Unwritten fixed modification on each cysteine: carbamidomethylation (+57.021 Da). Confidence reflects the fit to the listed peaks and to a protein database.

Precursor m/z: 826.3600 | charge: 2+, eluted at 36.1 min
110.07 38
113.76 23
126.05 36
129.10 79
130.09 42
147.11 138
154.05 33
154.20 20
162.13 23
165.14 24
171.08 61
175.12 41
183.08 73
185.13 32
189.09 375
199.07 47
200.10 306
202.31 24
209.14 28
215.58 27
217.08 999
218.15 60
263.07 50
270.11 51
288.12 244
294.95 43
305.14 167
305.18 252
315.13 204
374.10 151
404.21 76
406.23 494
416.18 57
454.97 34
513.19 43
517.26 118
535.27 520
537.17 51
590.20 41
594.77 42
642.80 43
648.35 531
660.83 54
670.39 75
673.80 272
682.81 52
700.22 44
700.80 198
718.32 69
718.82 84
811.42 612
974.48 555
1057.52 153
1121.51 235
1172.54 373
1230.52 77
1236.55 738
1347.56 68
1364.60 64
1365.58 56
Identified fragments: y1-H2O = 129.10, y1-NH3 = 130.09, y1 = 147.11, a2 = 189.09, b2-H2O = 199.07, internal AQ = 200.10, b2 = 217.08, y2 = 218.15, internal DM[Oxidation] = 263.07, b3-H2O = 270.11, b3 = 288.12, y3 = 305.18, internal AQD = 315.13, y4 = 406.23, b4 = 416.18, b5-H2O = 513.19, y5-H2O = 517.26, y5 = 535.27, y6 = 648.35, y11-H2O 2+ = 673.80, y11 2+ = 682.81, y12 2+ = 718.32, y12 2+ isotope = 718.82, y7 = 811.42, y8 = 974.48, y9-CH4SO = 1057.52, y9 = 1121.51, y10-CH4SO = 1172.54, y10 = 1236.55, y11 = 1364.60
Best hit: SEAQDM[Oxidation]YYLETSAK, confident, 99%
Chemical formula: C70H106N16O28S
Share of listed intensity explained: 82%
Bonds covered: 12 of 13
From protein: Ras-related protein Rab-30 (RAB30, Q15771)
Organism: Homo sapiens
Observed mass: 1650.705 Da

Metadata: Organism of origin: Homo sapiens. The data were collected using HCD fragmentation.